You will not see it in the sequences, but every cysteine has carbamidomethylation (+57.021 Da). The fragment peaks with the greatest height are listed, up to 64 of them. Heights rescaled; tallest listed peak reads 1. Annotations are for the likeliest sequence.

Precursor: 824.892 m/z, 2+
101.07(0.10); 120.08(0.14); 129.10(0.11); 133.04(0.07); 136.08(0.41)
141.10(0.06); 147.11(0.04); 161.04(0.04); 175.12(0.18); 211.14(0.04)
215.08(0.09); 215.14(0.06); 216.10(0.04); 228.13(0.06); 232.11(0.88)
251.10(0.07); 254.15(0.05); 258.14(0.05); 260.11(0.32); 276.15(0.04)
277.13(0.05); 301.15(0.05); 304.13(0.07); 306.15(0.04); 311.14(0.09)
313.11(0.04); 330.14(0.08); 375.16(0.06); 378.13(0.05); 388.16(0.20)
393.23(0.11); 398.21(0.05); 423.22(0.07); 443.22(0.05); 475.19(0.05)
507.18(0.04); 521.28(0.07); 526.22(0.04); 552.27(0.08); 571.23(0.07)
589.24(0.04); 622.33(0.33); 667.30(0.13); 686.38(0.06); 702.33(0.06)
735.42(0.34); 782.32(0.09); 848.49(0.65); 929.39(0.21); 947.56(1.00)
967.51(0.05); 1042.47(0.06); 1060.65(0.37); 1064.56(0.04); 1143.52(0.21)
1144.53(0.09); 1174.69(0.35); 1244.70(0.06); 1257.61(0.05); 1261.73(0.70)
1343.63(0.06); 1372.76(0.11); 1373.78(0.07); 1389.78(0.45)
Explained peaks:
120.08	Imm-F
129.10	y1-H2O+
136.08	Imm-Y
147.11	y1+
258.14	y2-H2O+
276.15	y2+
306.15	b3+
375.16	b4-H2O+
423.22	y3+
552.27	y4+
667.30	y5+
782.32	y6+
929.39	y7+
1042.47	y8+
1143.52	y9+
1343.63	y11+
Top hit: AAYSLTLFDDEFEK [99%]
Intensity explained: 18%; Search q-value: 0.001; Precursor neutral mass: 1647.769 Da; Residues whose order the peaks leave open: A1-Y3, S4-L5

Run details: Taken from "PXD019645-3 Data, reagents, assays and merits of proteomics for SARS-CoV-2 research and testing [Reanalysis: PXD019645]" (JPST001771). Sample conditions: material: cells. The digesting enzyme was trypsin. Acquisition was done on Orbitrap Fusion Lumos.